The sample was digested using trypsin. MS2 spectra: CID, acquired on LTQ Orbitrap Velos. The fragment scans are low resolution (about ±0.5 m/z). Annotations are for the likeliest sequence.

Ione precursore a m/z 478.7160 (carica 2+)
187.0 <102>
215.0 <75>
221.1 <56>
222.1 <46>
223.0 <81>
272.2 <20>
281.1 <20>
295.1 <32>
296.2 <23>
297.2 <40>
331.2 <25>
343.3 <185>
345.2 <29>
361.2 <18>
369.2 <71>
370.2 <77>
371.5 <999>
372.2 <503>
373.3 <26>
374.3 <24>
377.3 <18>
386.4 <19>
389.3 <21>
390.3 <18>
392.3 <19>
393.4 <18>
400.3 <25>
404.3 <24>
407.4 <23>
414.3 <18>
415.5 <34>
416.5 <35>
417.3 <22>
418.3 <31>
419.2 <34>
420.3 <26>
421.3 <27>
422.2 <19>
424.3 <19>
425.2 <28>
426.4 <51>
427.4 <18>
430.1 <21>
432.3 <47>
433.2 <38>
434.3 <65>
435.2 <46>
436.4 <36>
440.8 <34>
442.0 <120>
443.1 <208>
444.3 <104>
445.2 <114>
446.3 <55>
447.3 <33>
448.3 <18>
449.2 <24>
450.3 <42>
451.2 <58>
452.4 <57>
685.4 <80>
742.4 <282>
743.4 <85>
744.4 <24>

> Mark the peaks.
a2 187.0 | b2 215.0 | y5++ 343.3 | y3 345.2 | b4 369.2 | y6++ 371.5 | y5 685.4 | y6 742.4 | y6 M+1 743.4

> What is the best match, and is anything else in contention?
DVGPY[+79.9663]GIR, 0.95

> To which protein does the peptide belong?
Nucleosome-remodeling factor subunit BPTF (BPTF, Q12830), residues 1952 to 1959.